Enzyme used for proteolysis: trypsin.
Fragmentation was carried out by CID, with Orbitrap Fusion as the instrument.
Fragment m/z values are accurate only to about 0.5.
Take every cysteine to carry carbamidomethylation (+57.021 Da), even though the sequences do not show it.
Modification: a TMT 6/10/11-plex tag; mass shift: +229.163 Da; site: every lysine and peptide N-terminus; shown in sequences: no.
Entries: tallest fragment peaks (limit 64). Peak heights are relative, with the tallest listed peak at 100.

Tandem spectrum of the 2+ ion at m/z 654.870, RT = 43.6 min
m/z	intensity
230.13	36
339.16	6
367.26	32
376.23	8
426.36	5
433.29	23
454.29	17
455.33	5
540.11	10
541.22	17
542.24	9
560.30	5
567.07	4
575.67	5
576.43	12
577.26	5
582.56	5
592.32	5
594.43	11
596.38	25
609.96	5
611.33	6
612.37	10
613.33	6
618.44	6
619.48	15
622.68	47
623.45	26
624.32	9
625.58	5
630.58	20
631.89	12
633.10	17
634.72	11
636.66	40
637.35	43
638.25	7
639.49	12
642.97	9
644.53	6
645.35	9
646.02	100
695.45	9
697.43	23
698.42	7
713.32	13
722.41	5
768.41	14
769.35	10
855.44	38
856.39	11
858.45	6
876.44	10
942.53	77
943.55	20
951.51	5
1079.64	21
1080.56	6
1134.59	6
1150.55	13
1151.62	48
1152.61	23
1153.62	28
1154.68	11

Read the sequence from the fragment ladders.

The 2+ precursor ion, m/z 654.870, has neutral mass 1307.725 Da.

y-ion ladder, read starting at the C-terminus, from H2O plus a proton (19.018):
y1 376.23: +357.21 = K(+229.16)
y2 433.29: +57.06 = G
y3 596.38: +163.09 = Y
y4 697.43: +101.05 = T
y5 768.41: +70.98 = A
y6 855.44: +87.03 = S
y7 942.53: +87.09 = S
The last y ion falls 366.20 short of MH+, which corresponds to H with the terminal +229.16

b series, reading in from the N-terminus, initial value a proton (1.007):
b1 367.26: +366.25 = H with the terminal +229.16
b2 454.29: +87.03 = S
b3 541.22: +86.93 = S
b4 612.37: +71.15 = A
b5 713.32: +100.95 = T
b6 876.44: +163.12 = Y
The gap from the last b ion to the whole peptide (MH+, less water) is 414.28, which corresponds to a gap consistent with G + K(+229.16)

It matches HSSATYGK, which is 1307.724 Da by calculation.

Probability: 0.99
Assigned peaks: 646.02 (precursor-H2O^2); 942.53 (y7); 855.44 (y6); 367.26 (b1); 596.38 (y3); 433.29 (y2); 697.43 (y4); 943.55 (y7 M+1); 454.29 (b2); 541.22 (b3); 768.41 (y5); 713.32 (b5); 856.39 (y6 M+1); 876.44 (b6); 612.37 (b4); 695.45 (b5-H2O); 376.23 (y1); 698.42 (y4 M+1); 858.45 (b6-H2O); 339.16 (a1); 455.33 (b2 M+1); 426.36 (a2)